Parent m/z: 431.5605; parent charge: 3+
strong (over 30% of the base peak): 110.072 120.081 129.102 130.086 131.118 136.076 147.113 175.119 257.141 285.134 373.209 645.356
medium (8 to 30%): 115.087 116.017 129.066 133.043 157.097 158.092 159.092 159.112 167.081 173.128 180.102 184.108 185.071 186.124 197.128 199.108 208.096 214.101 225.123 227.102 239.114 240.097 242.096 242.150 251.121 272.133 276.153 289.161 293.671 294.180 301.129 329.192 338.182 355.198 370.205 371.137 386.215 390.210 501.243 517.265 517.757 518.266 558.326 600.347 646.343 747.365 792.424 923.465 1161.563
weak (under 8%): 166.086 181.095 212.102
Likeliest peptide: LQQMFSGKPEK [0.99]
PTMs: none
Bonds covered: 8 of 10
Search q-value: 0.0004
Order not fixed by the main ion series: L1-Q2, G7-K8
Fragment ions:
mz,ion
147.11,y(1)
276.15,y(2)
373.21,y(3)
558.33,y(5)
645.36,y(6)
792.42,y(7)
923.47,y(8)
242.15,b(2)
370.21,b(3)
501.24,b(4)
129.10,y(1)-H2O
130.09,y(1)-NH3
355.20,y(3)-H2O
517.27,y(9)-H2O^2
517.76,y(9)-NH3^2
1161.56,y(10)-H2O
225.12,b(2)-NH3
120.08,imm F

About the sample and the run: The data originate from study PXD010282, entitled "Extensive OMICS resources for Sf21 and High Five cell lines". Species in the dataset: Spodoptera frugiperda and Trichoplusia ni. Sample details: strain: Sf21; material: cells; extract: tryptic peptides, high pH reversed-phase prefractionated; method: MaxQuant Andromeda peak list, HCD FTMS. Digestion of the proteins employed trypsin. Multiply charged fragments may be listed at their singly charged m/z, since the data were charge-deconvoluted.